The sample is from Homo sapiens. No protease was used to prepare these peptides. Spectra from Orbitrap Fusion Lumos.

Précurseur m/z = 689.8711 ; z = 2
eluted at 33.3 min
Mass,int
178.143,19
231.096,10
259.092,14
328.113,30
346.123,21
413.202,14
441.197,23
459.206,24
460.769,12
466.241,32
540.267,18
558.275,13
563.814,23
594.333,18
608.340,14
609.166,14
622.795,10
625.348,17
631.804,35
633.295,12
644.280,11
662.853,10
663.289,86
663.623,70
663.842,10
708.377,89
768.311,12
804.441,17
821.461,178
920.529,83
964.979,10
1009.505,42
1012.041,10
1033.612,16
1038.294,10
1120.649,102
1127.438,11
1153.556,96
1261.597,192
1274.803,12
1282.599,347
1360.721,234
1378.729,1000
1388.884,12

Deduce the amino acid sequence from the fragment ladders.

The precursor sits at m/z 689.8711 with charge 2+, so the neutral mass is 1377.728 Da.

We read the y series from the C-terminus, starting from water plus a proton (19.018):
y(n) 466.241: +447.223 = an unresolved gap
y(n) 594.333: +128.092 = K
y(n) 708.377: +114.044 = N
y(n) 821.461: +113.084 = L/I
y(n) 920.529: +99.068 = V
y(n) 1033.612: +113.083 = L/I
y(n) 1120.649: +87.037 = S
MH+ exceeds the last y ion by 258.09, corresponding to tentatively E + E

The b series is read from the N-terminus and starts from a proton (1.007):
b2 259.092: +258.085 = tentatively E + E
b3 346.123: +87.031 = S
b4 459.206: +113.083 = L/I
b5 558.275: +99.069 = V

Sequence with mass gaps: [gap 258.085]SLVLNK[gap 447.223]. L stands for leucine or isoleucine, which have the same mass.

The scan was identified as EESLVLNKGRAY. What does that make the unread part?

Gap 258.085 -> EE (258.085)
Gap 447.223 -> GRAY (447.223)
Peptide mass: 1377.725 Da (calculated).

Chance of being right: 0.99
Fragment matches: 231.096 -> a2, 259.092 -> b2, 328.113 -> b3-H2O, 346.123 -> b3, 441.197 -> b4-H2O, 459.206 -> b4, 460.769 -> y8 2+, 466.241 -> y4, 540.267 -> b5-H2O, 558.275 -> b5, 563.814 -> b10 2+, 594.333 -> y5, 625.348 -> y11 2+, 708.377 -> y6, 804.441 -> y7-NH3, 821.461 -> y7, 920.529 -> y8, 1033.612 -> y9, 1120.649 -> y10, 1378.729 -> p